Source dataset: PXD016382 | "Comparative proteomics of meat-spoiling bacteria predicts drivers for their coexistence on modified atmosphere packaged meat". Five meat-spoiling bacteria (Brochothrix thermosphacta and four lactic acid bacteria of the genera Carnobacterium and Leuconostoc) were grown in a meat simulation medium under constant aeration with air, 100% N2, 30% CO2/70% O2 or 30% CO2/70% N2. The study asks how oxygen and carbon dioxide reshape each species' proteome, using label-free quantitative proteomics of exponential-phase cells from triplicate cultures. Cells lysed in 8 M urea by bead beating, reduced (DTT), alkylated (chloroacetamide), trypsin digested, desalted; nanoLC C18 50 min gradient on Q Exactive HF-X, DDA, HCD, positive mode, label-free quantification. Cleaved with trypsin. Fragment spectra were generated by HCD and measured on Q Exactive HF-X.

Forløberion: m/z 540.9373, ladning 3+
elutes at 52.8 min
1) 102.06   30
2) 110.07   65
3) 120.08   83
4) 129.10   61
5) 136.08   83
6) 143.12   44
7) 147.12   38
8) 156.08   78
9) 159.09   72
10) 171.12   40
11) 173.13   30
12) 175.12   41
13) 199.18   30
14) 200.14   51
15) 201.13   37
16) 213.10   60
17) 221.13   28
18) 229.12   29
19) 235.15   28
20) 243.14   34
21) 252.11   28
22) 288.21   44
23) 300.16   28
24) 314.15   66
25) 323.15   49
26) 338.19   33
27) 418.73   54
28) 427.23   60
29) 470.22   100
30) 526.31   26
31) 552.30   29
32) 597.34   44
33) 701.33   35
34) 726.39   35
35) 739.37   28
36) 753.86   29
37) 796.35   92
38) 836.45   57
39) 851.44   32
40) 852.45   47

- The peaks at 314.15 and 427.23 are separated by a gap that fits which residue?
  Delta = 113.08; match: leucine or isoleucine (L/I) (residue mass 113.08).

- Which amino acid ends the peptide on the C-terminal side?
  Histidine (H)

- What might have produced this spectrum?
  NHAFPDNVEAVLTGH [99%]

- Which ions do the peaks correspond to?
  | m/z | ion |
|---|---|
| 156.08 | y1 |
| 314.15 | y3 |
| 427.23 | y4 |
| 526.31 | y5 |
| 597.34 | y6 |
| 726.39 | y7 |
| 252.11 | b2 |
| 323.15 | b3 |
| 470.22 | b4 |
| 796.35 | b7 |
| 143.12 | internal AV-CO |
| 171.12 | internal AV |
| 201.13 | internal VE-CO |
| 229.12 | internal VE |
| 300.16 | internal VEA |
| 102.06 | Imm-E |
| 110.07 | Imm-H |
| 120.08 | Imm-F |

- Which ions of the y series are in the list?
  y1, y3, y4, y5, y6 and y7.

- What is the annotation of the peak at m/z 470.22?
  m/z 470.22 corresponds to b4, i.e. the first 4 residues (NHAF), charge 1+.

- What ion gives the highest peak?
  At m/z 470.22 the ion is b4, which denotes the first 4 residues (NHAF), charge 1+.